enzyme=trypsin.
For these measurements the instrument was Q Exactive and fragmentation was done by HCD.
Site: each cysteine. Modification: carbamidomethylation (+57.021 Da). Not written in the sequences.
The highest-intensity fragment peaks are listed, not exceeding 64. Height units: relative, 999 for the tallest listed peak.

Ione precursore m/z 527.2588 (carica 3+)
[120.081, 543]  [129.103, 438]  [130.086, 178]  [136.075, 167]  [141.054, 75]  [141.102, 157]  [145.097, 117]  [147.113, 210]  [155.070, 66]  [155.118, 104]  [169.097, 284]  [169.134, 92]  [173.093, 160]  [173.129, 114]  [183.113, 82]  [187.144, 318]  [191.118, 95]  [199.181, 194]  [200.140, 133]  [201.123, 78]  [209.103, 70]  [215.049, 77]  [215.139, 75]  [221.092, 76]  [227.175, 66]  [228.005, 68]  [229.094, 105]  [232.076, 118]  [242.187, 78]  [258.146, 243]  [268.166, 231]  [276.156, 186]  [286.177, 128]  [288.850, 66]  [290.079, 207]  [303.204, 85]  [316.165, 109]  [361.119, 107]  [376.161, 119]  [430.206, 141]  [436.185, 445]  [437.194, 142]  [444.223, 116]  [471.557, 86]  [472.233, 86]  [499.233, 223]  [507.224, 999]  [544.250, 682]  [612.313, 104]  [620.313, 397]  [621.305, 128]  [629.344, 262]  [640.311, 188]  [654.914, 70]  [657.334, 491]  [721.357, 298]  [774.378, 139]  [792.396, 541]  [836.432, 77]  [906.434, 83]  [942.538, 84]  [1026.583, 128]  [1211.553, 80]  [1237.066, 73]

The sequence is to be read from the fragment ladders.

The neutral mass calculated from the precursor m/z 527.2588 and charge 3+ is 1578.755 Da.

y series from the C-terminal end, starting value H2O + H+ (19.018):
y1 147.113: +128.095 = K
y2 276.156: +129.043 = E
y3 436.185: +160.029 = C(+57.02)
y4 507.224: +71.039 = A
y5 620.313: +113.089 = L/I
y6 721.357: +101.044 = T
y7 792.396: +71.039 = A
Last y ion to whole peptide (MH+): 787.37 = a gap, not read here

b ladder as read from the N-terminus, with a proton (1.007) as the base:
b2 169.097: +168.090 = a gap that may be A + P (this step gives no order)
b3 316.165: +147.068 = F
b ion 430.206: +114.041 = perhaps N, or G + G
b ion 544.250: +114.044 = N
b ion 657.334: +113.084 = L/I

Across the two ladders, b 657.334 to the complement of y 792.396: 131.04 = M

Result: [168.090]F[114.041]NLMATLACEK, incomplete where a mass is shown. I and L are not distinguished.

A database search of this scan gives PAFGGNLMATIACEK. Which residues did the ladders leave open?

PA accounts for the 168.090 gap (calc. 168.090).
GG accounts for the 114.041 gap (calc. 114.043).
Calculated mass 1578.753 Da; observed 1578.755 Da.

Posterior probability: 0.99
Fragment matches: {"imm(F)": 120.081, "y1-H2O": 129.103, "y1-NH3": 130.086, "a2": 141.102, "internal-AT-CO": 145.097, "y1": 147.113, "b2": 169.097, "internal-AT": 173.093, "internal-TI-CO": 187.144, "internal-TI": 215.139, "internal-GGN": 229.094, "internal-AC": 232.076, "y2-H2O": 258.146, "internal-ATI-H2O": 268.166, "y2": 276.156, "internal-ATI": 286.177, "internal-CE": 290.079, "b3": 316.165, "internal-ACE": 361.119, "internal-FGGN": 376.161, "b5": 430.206, "y3": 436.185, "y4": 507.224, "b6": 544.250, "y5": 620.313, "a7": 629.344, "b7-NH3": 640.311, "b7": 657.334, "y6": 721.357, "y7-H2O": 774.378, "y7": 792.396}